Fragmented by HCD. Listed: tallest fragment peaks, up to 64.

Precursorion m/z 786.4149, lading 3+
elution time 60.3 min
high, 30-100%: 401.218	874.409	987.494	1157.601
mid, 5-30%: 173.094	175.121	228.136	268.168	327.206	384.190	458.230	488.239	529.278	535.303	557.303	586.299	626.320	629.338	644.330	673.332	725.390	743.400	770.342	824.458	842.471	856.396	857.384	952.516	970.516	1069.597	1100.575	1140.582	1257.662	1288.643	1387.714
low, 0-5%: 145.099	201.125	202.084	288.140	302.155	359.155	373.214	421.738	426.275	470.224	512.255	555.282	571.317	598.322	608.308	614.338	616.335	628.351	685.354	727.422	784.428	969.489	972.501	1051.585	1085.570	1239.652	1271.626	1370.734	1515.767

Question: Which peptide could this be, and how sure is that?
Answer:
#1 ATLSDGVVVQVMGLLSNSGQPER (prob. 99%)

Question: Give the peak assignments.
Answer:
145.099 → a2
173.094 → b2
175.121 → y1
201.125 → int. LS
202.084 → int. SN
228.136 → int. VQ
268.168 → b3-18
288.140 → int. VMG
302.155 → int. MGL
327.206 → int. VVQ
373.214 → b4
384.190 → y3-17
401.218 → y3
426.275 → int. VVVQ
470.224 → b5-18
488.239 → b5
512.255 → y4-17
529.278 → y4
586.299 → y5
616.335 → a7
626.320 → b7-18
644.330 → b7
673.332 → y6
685.354 → y13-18^2+
725.390 → b8-18
743.400 → b8
770.342 → y7-17
824.458 → b9-18
842.471 → b9
856.396 → y8-18
857.384 → y8-17
874.409 → y8
952.516 → b10-18
969.489 → y9-18
987.494 → y9
1051.585 → b11-18
1069.597 → b11
1100.575 → y10
1140.582 → y11-17
1157.601 → y11
1239.652 → b13-18
1257.662 → b13
1271.626 → y12-17
1288.643 → y12
1387.714 → y13
1515.767 → y14

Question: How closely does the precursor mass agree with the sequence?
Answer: The error is +7.3 ppm, given a calculated m/z of 786.4092.

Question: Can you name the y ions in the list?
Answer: y1, y3, y4, y5, y6, y8, y9, y10, y11, y12, y13 and y14.

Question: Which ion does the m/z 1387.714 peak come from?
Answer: That peak, m/z 1387.714, is y13: the last 13 residues (VMGLLSNSGQPER), charge 1+.